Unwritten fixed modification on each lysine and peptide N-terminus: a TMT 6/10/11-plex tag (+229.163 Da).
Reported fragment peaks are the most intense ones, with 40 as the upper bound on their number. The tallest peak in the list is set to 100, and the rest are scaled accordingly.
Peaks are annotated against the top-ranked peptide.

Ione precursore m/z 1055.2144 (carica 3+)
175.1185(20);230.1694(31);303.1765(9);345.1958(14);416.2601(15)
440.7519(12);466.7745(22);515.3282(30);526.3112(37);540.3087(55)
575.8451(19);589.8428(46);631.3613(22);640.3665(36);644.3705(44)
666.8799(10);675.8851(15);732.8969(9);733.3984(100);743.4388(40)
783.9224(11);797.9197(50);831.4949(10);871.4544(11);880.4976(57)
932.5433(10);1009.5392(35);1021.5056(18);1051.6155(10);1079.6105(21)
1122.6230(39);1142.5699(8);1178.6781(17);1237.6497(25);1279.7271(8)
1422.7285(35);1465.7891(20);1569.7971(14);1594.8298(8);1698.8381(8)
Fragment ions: 175.1185 = y1, 303.1765 = y2, 416.2601 = y3, 515.3282 = y4, 644.3705 = y5, 743.4388 = y6, 880.4976 = y7, 440.7519 = y7(2+), 1009.5392 = y8, 1122.6230 = y9, 1237.6497 = y10, 1422.7285 = y12, 1569.7971 = y13, 1698.8381 = y14, 345.1958 = b1, 831.4949 = b3, 932.5433 = b4, 466.7745 = b4(2+), 1079.6105 = b5, 540.3087 = b5(2+), 1178.6781 = b6, 589.8428 = b6(2+), 1279.7271 = b7, 640.3665 = b7(2+), 675.8851 = b8(2+), 1465.7891 = b9, 733.3984 = b9(2+), 1594.8298 = b10, 797.9197 = b10(2+), 871.4544 = b11(2+), 1021.5056 = b14(2+), 1142.5699 = b16(2+), 631.3613 = b7-H2O(2+), 666.8799 = b8-H2O(2+), 1051.6155 = a5, 230.1694 = cleaved tag
Candidate: DKETFVTADEFGQDLEHVEVLQR
Match probability: 99%
Modified residues: only the fixed ones
Chemical formula: C134[13C]8H221N33[15N]2O46
Precursor error: -0.8 ppm
Share of listed intensity explained: 92%
Backbone bonds with an ion: 20 of 22
Organism: Drosophila melanogaster
Measured neutral mass: 3162.621 Da
Residues the ladder does not order: K2-E3, G12-Q13

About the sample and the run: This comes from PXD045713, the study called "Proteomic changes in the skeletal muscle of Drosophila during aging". Sample source (organism): Drosophila melanogaster. Sample conditions: run type: fraction series; strain: w1118; material: thorax (skeletal muscle), male; mixed conditions: age 1 week and 8 weeks; fraction: 5. The enzyme used for digestion was trypsin. MS2 spectra: HCD, acquired on Orbitrap Fusion.